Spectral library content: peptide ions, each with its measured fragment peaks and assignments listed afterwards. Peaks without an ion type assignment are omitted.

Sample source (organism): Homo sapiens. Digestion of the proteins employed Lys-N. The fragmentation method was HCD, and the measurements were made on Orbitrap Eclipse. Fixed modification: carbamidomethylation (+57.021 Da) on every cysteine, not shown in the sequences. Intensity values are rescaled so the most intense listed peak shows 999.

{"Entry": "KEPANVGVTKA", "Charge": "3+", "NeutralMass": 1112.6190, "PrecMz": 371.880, "peak_list": [[129.102, 999, "VG-CO internal"], [157.098, 83, "VG internal"], [169.097, 125, "b3-H2O++"], [218.149, 292, "y2"], [230.149, 341, "a2"], [240.136, 105, "b2-H2O"], [258.144, 79, "b2"], [270.641, 54, "b5++"], [283.141, 173, "PAN internal"], [319.196, 316, "y3"], [355.199, 62, "b3"], [366.205, 54, "prec-NH3+++"], [418.265, 73, "y4"], [426.235, 249, "b4"], [440.235, 45, "b9-NH3++"], [475.286, 515, "y5"], [523.250, 415, "b5-NH3"], [540.276, 445, "b5"], [679.337, 84, "b7-NH3"]]}
Estimated probability: 0.99